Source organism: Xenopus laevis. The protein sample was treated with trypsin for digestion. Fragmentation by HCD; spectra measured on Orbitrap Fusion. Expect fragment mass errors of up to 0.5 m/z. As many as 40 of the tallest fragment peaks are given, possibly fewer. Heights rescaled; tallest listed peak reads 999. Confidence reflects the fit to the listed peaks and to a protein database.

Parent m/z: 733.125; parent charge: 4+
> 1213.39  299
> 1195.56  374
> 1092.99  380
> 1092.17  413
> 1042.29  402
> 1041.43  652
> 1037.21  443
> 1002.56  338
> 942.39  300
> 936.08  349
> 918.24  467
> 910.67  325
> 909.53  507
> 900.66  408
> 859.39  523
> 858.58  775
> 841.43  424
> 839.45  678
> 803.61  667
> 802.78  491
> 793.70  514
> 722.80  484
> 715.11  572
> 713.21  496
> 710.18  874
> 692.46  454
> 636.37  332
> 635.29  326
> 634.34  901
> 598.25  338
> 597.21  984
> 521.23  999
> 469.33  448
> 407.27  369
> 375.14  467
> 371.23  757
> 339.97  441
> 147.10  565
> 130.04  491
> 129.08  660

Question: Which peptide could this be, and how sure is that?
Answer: KIEPELESDATITSHDGSTNGLINFIK
Certainty: confident
Also possible: none in contention

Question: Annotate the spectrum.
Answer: 521.23: y4; 597.21: b5; 634.34: y5; 710.18: b6; 371.23: b3; 839.45: b7; 129.08: y1-H2O; 1041.43: b9; 147.10: y1; 909.53: y17 2+; 802.78: y15 2+; 918.24: y8; 1092.17: b21 2+; 1042.29: b9 isotope; 407.27: y3; 1002.56: y19 2+; 598.25: b5 isotope; 635.29: y5 isotope; 1213.39: b11

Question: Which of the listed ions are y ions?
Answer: y1, y3, y4, y5, y8, y15, y17 and y19.

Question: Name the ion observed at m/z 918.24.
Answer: The ion observed at m/z 918.24 is y8. It represents the last 8 residues (NGLINFIK), charge 1+.

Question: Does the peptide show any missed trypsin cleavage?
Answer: Total missed: 1 (after K1).

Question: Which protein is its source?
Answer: Glucose-6-phosphate isomerase (gpi.S, Q6GP33), residues 523 to 549.